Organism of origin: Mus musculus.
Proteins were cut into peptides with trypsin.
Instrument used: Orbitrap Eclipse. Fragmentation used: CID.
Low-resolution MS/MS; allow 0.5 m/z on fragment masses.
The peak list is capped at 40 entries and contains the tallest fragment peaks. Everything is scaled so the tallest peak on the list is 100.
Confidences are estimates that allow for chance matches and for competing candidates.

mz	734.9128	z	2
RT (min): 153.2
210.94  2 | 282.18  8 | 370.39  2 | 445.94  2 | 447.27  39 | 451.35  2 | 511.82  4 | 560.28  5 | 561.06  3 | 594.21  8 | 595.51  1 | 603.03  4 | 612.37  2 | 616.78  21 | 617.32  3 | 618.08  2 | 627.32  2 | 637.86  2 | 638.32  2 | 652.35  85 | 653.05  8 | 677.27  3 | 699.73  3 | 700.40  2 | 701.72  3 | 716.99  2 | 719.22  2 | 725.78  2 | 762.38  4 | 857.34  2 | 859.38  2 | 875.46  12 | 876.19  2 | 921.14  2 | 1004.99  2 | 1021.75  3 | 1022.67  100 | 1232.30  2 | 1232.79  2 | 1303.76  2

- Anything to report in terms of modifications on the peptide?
  Yes; a TMTpro tag on the N-terminus.

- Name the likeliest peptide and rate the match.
  [+304.2071]-AAEWLFPLAF (confidence 99%)

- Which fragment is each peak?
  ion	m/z
y5	594.21
y8	1022.67
b4	762.38
b5	875.46
b9	1303.76
y4 or b2	447.27

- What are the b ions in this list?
  b4, b5 and b9.

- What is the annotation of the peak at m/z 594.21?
  m/z 594.21 is assigned as y5, that is, the last 5 residues (FPLAF), charge 1+.

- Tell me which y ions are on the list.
  y5 and y8.